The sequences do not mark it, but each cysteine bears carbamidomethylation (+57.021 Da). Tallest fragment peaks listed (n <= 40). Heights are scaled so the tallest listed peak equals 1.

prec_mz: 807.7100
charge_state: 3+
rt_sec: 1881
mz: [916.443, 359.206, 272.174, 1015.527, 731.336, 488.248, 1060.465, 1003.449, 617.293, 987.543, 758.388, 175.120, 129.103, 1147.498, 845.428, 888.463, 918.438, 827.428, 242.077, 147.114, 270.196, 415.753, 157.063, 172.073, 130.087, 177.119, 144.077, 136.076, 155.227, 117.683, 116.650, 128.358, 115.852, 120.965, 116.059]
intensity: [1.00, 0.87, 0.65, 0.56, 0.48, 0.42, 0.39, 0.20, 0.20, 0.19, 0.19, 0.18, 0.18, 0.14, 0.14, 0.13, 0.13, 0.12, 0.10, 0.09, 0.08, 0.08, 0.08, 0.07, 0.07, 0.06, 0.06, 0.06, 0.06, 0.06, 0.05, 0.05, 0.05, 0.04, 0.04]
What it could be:
* LREVMESAVGNSSGSGQNEESPR with an M+1 precursor (confidence 0.60)
* LREVMESAVGN[Deamidated]SSGSGQNEESPR (confidence 0.25)
The extra dalton could be deamidation or an isotope peak.
Species: Homo sapiens
Explained peaks (first sequence): 359.206 y3+, 272.174 y2+, 1015.527 b9+, 731.336 y6+, 488.248 y4+, 1060.465 y10+, 1003.449 y9+, 617.293 y5+, 758.388 b6+, 175.120 y1+, 1147.498 y11+, 845.428 b7+, 270.196 b2+, 172.073 int GN, 144.077 int GN-CO

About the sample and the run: Species of origin: Homo sapiens. Proteolysis: trypsin. Fragmentation | HCD.